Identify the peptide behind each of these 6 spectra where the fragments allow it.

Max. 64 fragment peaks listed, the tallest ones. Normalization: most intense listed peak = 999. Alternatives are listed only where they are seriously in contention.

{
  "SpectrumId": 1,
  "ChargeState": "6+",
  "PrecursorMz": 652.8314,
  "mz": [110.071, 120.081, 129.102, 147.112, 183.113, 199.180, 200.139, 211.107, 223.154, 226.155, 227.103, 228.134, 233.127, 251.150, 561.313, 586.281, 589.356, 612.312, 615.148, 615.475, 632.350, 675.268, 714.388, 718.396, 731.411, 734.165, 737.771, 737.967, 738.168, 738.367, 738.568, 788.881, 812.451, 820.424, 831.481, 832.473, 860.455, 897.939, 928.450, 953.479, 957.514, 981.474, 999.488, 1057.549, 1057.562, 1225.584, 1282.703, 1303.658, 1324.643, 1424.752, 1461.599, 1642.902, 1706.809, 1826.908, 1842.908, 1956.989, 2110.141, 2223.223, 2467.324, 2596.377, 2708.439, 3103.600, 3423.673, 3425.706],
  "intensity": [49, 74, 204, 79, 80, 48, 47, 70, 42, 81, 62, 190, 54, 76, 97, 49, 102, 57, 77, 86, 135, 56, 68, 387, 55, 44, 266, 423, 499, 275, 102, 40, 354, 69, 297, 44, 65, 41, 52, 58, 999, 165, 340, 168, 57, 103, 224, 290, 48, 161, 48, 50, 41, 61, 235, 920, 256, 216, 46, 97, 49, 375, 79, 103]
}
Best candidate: INPYM[Oxidation]SSPC[Carbamidomethyl]HIEMILTEKEQIVPKPEEEVAQKK
Match confidence: 0.70
Not ruled out: INPYMSSPC[Carbamidomethyl]HIEM[Oxidation]ILTEKEQIVPKPEEEVAQKK (0.20)
Positional isomers that this scan does not fully resolve.
Protein's organism: Homo sapiens
Ion assignments for the first candidate: Imm-H at 110.071; y1-H2O at 129.102; y1 at 147.112; a2 at 200.139; b2-NH3 at 211.107; b2 at 228.134; y9 at 1057.549; y11 at 1282.703; y31++ at 1842.908; y18 at 2110.141; y19 at 2223.223; y21 at 2467.324; y22 at 2596.377; y26 at 3103.600

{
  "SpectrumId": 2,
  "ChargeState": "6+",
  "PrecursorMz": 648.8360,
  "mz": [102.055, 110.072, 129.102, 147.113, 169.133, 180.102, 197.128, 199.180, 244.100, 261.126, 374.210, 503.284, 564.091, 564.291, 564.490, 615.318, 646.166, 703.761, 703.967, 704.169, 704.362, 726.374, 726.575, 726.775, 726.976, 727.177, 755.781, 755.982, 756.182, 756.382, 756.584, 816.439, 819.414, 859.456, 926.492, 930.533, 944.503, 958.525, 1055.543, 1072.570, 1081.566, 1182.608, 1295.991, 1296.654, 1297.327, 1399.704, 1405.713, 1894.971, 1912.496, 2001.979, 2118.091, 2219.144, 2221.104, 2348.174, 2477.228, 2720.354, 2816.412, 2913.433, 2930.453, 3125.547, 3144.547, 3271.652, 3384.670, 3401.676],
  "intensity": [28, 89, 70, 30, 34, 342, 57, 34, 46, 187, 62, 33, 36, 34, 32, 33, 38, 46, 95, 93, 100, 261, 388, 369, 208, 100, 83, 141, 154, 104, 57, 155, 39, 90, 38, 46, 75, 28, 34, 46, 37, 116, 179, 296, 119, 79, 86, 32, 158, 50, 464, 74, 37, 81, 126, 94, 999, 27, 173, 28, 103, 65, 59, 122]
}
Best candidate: LM[Oxidation]LLEKDVNPGGKEETPGQRPAVTETHQLAELNEK
Match confidence: 0.99
Not ruled out: none in contention
Modifications: oxidation on M2
Matched intensity: 52%
Protein's organism: Homo sapiens
Ion assignments: Imm-E at 102.055; Imm-H at 110.072; y1-H2O at 129.102; y1 at 147.113; b2-CH4SO at 197.128; b2 at 261.126; b3 at 374.210; y4 at 503.284; y13++ at 756.382; y7 at 816.439; b7 at 859.456; y8-H2O at 926.492; a8 at 930.533; y8 at 944.503; b8 at 958.525; b9-NH3 at 1055.543; b9 at 1072.570; y9 at 1081.566; y10 at 1182.608; precursor+++ at 1296.654; y26-H2O++ at 1399.704; y19 at 2118.091; y20 at 2219.144; y21 at 2348.174; y22 at 2477.228; y26 at 2816.412; y27-NH3 at 2913.433; y27 at 2930.453; y29 at 3144.547; y31-NH3 at 3384.670; y31 at 3401.676

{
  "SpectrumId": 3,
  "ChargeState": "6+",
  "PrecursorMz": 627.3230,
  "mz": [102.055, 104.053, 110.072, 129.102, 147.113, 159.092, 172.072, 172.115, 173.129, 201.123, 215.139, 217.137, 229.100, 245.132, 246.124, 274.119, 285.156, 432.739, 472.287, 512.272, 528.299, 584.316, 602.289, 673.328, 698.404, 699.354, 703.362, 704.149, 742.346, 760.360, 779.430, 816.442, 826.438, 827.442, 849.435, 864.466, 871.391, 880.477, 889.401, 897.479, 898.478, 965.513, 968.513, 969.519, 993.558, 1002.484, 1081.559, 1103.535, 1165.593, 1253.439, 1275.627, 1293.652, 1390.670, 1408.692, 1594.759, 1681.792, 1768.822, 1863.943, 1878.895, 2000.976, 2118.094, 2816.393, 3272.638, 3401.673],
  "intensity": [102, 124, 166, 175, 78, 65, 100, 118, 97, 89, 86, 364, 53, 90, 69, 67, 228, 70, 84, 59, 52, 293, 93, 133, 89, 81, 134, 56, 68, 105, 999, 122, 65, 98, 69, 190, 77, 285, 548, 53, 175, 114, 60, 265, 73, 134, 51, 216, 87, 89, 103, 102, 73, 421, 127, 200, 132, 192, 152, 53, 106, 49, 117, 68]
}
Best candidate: MLLEKDVNPGGKEETPGQRPAVTETHQLAELNEK
Match confidence: 0.90
Not ruled out: none in contention
Modifications: none
Matched intensity: 27%
Protein's organism: Homo sapiens
Ion assignments: Imm-E at 102.055; Imm-M at 104.053; Imm-H at 110.072; y1-H2O at 129.102; y1 at 147.113; a2 at 217.137; b2 at 245.132; b9-NH3++ at 512.272; y6 at 703.362; y7 at 816.442; y9 at 1081.559; y10-NH3 at 1165.593; y11-H2O at 1293.652; y26++ at 1408.692; y19 at 2118.094; y26 at 2816.393; y30 at 3272.638; y31 at 3401.673

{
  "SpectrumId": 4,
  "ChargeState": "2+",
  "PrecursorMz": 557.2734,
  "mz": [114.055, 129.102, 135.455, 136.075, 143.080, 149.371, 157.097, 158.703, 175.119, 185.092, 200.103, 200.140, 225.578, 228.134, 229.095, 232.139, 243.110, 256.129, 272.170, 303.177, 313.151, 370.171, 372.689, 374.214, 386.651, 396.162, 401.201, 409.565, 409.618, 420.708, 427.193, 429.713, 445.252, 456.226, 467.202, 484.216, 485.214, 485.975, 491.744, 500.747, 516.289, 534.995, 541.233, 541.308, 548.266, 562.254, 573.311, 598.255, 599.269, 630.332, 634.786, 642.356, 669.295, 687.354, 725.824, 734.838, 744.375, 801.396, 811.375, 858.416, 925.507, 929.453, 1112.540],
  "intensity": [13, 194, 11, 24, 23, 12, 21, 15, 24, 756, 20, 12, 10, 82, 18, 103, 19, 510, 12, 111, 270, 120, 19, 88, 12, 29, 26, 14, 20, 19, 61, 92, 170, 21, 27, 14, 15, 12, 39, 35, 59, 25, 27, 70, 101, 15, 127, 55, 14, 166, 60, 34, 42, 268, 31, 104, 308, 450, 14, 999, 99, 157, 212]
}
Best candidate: [Acetyl]-AAAGGGGGGAAAAGR
Match confidence: 0.99
Not ruled out: none in contention
Modifications: acetylation on the N-terminus
Matched intensity: 82%
Protein's organism: Homo sapiens
Ion assignments: b1 at 114.055; internal AA at 143.080; a2 at 157.097; y1 at 175.119; b2 at 185.092; internal AAG at 200.103; a3 at 228.134; internal GGGG at 229.095; y2 at 232.139; internal AGGG at 243.110; b3 at 256.129; y3 at 303.177; b4 at 313.151; b5 at 370.171; y10++ at 372.689; y4 at 374.214; y11++ at 401.201; b6 at 427.193; y12++ at 429.713; y5 at 445.252; b7 at 484.216; y14++ at 500.747; y6 at 516.289; b8 at 541.233; precursor-H2O++ at 548.266; y7 at 573.311; b9 at 598.255; y8 at 630.332; b10 at 669.295; y9 at 687.354; y10 at 744.375; y11 at 801.396; b12 at 811.375; y12 at 858.416; y13 at 929.453

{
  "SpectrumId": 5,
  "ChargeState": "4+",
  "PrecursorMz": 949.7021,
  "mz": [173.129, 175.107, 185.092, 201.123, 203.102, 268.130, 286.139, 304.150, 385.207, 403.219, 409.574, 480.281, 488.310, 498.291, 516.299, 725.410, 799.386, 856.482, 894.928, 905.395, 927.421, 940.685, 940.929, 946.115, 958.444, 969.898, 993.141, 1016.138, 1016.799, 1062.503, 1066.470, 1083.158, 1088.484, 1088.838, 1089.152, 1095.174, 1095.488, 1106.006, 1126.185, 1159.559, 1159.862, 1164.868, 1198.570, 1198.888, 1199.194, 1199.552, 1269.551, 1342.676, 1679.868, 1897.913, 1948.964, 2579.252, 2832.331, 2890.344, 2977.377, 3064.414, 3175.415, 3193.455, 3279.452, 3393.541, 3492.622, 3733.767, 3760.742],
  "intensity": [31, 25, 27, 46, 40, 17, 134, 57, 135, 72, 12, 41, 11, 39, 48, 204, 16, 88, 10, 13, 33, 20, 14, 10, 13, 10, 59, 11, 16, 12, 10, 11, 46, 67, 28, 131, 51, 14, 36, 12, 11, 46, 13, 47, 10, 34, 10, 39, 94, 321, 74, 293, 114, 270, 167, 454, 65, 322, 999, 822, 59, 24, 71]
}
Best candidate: TTTVLSESSGPSNTSHSSSPGDSHLSNGLDPVAETAIR
Match confidence: 0.90
Not ruled out: none in contention
Modifications: none
Matched intensity: 54%
Protein's organism: Homo sapiens
Ion assignments: internal TV-CO at 173.129; a2 at 175.107; b2-H2O at 185.092; internal TV at 201.123; b2 at 203.102; b3-H2O at 286.139; b3 at 304.150; b4-H2O at 385.207; b4 at 403.219; b5-H2O at 498.291; b5 at 516.299; y8 at 856.482; y30+++ at 993.141; y35+++ at 1164.868; y36+++ at 1198.570; y13 at 1342.676; y16 at 1679.868; y19 at 1948.964; y29 at 2890.344; y30 at 2977.377; y31 at 3064.414; y32-H2O at 3175.415; y32 at 3193.455; y34 at 3393.541; y35 at 3492.622

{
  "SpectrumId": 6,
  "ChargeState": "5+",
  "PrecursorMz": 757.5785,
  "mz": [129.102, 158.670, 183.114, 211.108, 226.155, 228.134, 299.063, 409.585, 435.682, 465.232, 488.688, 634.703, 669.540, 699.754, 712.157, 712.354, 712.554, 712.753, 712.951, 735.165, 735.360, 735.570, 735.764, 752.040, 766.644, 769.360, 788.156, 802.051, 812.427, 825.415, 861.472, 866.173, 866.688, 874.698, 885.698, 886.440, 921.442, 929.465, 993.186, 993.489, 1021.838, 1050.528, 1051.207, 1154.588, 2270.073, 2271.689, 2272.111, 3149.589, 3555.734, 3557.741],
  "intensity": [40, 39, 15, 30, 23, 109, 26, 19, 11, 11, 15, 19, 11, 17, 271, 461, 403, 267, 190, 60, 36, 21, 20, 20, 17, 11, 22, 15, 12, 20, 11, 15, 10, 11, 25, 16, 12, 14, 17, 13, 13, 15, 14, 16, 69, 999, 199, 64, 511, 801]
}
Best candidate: INPYM[Oxidation]SSPC[Carbamidomethyl]HIEMILTEKEQIVPKPEEEVAQK
Match confidence: 0.40
Not ruled out: INPYMSSPC[Carbamidomethyl]HIEM[Oxidation]ILTEKEQIVPKPEEEVAQK (0.20); none of these (0.40)
Positional isomers that this scan does not fully resolve.
Ion assignments for the first candidate: y1-H2O at 129.102; b2-NH3 at 211.108; b2 at 228.134; y8++ at 465.232; y30^5 at 712.157; y30^5 M+1 at 712.354; y30^5 M+2 at 712.554; y30^5 M+3 at 712.753; y14++ at 812.427; y8 at 929.465; y27+++ at 1050.528; y10 at 1154.588; y27 at 3149.589

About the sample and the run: Species of origin: Homo sapiens. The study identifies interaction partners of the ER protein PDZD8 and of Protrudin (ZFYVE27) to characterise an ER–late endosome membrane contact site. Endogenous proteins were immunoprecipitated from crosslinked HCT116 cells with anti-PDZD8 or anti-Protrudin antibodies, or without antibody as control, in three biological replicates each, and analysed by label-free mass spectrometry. Enzyme used for proteolysis: trypsin. Acquisition instrument: Q Exactive Plus. Processing: isotope clusters collapsed and converted to charge 1; other peaks left as measured.